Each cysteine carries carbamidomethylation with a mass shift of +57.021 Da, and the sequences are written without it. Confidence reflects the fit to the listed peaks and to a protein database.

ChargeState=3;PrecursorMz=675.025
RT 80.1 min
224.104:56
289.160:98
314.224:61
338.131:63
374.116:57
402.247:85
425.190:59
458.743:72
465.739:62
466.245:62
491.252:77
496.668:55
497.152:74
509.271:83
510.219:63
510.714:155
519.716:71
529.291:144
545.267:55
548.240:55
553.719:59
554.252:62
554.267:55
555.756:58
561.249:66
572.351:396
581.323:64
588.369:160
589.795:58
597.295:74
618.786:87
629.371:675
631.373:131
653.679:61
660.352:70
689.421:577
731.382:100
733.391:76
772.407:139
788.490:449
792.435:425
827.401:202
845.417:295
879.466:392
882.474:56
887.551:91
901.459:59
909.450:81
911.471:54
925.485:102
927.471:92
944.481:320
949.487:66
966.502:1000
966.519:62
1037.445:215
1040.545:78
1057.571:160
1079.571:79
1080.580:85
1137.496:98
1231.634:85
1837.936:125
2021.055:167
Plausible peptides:
  GPSATLFGNVLSSYGGLINR 0.99
Formula: C90H143N25O28
Bond coverage: 10 of 19
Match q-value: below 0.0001
Protein match: Iron complex outermembrane recepter protein (SAMN05444388_11291, A0A1M5TY00)
Taxon: Flavobacterium johnsoniae
Measured neutral mass: 2022.053 Da
Peak identities:
289.160 → y2 +NR
402.247 → y3 +I
572.351 → y5 +GL
629.371 → y6 +G
792.435 → y7 +Y
879.466 → y8 +S
966.502 → y9 +S
1079.571 → y10 +L
731.382 → b8
845.417 → b9 +N
944.481 → b10 +V
1057.571 → b11 +L
1231.634 → b13 +SS
949.487 → y9-NH3
581.323 → y11-NH3^2
882.474 → y17-H2O^2
224.104 → b3-H2O
509.271 → b6-H2O
827.401 → b9-H2O
927.471 → b10-NH3
1040.545 → b11-NH3
1080.580 → y10 iso1

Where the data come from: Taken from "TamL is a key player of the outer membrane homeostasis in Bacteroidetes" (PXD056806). The material is from Flavobacterium johnsoniae. Experimental condition: medium: CYE medium. Enzyme: trypsin. Mass spectrometer used: timsTOF Pro.